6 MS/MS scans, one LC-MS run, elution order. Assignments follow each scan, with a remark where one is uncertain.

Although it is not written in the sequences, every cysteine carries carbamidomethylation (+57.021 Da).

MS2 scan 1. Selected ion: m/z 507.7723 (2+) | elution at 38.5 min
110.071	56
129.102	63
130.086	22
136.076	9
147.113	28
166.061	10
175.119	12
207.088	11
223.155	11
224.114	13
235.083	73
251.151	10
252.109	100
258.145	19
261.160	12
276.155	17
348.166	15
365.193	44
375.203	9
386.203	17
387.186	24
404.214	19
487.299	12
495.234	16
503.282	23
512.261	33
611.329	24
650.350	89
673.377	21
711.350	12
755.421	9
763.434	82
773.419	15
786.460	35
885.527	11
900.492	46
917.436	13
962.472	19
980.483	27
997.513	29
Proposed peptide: NHIFVQEK - high
PTMs: none
Precursor error: +0.6 ppm
Bond coverage: 7 of 7
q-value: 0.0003
Fragment ions:
110.07: imm. H
129.10: y1-18
130.09: y1-17
147.11: y1
223.16: int. HI-28
224.11: a2
235.08: b2-17
251.15: int. HI
252.11: b2
258.15: y2-18
261.16: int. IF
276.16: y2
348.17: b3-17
365.19: b3
375.20: int. FVQ
386.20: y3-18
387.19: y3-17
404.21: y3
495.23: b4-17
503.28: y4
512.26: b4
611.33: b5
650.35: y5
763.43: y6
900.49: y7

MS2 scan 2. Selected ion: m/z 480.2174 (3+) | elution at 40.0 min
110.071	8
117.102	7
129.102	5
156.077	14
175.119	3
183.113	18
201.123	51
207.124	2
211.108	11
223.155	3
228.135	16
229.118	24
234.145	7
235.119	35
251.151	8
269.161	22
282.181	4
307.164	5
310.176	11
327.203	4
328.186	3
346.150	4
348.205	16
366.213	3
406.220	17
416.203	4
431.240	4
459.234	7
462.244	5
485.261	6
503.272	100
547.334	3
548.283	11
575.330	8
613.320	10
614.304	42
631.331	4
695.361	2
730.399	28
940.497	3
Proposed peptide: CGREESTAPFER - low
Fragment ions:
175.12: y1
548.28: y4

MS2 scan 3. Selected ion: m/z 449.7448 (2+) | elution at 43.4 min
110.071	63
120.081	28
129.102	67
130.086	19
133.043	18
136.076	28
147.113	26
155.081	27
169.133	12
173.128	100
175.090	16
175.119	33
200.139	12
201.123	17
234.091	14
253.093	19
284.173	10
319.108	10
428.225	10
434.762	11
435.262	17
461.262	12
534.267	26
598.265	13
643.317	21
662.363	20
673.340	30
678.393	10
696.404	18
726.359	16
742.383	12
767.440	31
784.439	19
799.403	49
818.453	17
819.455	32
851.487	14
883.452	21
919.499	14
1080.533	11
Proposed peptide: MAELGLHK - high
PTMs: none
Precursor error: +0.9 ppm
Bond coverage: 4 of 7
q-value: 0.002
Fragment ions:
110.07: imm. H
129.10: y1-18
130.09: y1-17
147.11: y1
175.09: a2
284.17: y2
678.39: y6-18
696.40: y6
767.44: y7

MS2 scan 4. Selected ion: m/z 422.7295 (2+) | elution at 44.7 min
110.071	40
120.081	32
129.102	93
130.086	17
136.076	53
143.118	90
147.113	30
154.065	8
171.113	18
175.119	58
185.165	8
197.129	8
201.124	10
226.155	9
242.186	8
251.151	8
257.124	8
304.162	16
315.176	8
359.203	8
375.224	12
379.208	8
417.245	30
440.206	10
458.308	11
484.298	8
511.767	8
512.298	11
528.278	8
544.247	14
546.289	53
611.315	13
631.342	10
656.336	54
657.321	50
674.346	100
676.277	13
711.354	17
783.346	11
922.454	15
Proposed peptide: GLQELER - high
PTMs: none
Precursor error: -0.7 ppm
Bond coverage: 5 of 6
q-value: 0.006
Fragment ions:
143.12: a2
171.11: b2
175.12: y1
304.16: y2
417.25: y3
528.28: y4-18
546.29: y4
656.34: y5-18
657.32: y5-17
674.35: y5

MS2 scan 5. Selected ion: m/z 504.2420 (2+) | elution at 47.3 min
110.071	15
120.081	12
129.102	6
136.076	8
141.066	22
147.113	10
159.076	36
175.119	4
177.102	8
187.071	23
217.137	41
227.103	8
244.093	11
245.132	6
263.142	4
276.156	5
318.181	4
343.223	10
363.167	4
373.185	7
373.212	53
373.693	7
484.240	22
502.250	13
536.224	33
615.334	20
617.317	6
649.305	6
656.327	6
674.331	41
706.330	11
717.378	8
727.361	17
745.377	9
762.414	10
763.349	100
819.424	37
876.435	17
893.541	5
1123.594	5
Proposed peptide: MLGGIGSCGR - high
PTMs: only the fixed ones
Precursor error: +0.6 ppm
Bond coverage: 6 of 9
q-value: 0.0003
Fragment ions:
175.12: y1
217.14: a2
245.13: b2
536.22: y5
649.31: y6
706.33: y7
763.35: y8
876.44: y9

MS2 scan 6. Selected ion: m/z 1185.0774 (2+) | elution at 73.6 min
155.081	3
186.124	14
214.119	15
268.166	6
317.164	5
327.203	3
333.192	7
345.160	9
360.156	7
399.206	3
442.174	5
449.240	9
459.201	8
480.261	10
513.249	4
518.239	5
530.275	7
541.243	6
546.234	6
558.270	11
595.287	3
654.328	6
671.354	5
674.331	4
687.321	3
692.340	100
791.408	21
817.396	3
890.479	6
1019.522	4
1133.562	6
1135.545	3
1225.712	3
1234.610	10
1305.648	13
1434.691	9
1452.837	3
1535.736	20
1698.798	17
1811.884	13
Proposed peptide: NVMGGVLYTEATNEVVPDFWK - high
PTMs: none
Precursor error: -0.3 ppm
Bond coverage: 17 of 20
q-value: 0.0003
Fragment ions:
186.12: a2
214.12: b2
317.16: a3
327.20: int. GGVL
333.19: y2
345.16: b3
360.16: int. PDF
442.17: b5-17
459.20: b5
480.26: y3
530.28: a6
541.24: b6-17
546.23: int. PDFW
558.27: b6
595.29: y4
654.33: b7-17
671.35: b7
674.33: y5-18
692.34: y5
791.41: y6
817.40: b8-17
890.48: y7
1019.52: y8
1133.56: y9
1135.55: b11
1234.61: y10
1305.65: y11
1434.69: y12
1535.74: y13
1698.80: y14
1811.88: y15

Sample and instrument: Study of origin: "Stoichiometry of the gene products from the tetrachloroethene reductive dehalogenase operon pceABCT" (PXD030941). The proteins were cleaved with trypsin. Run on Orbitrap Exploris 480.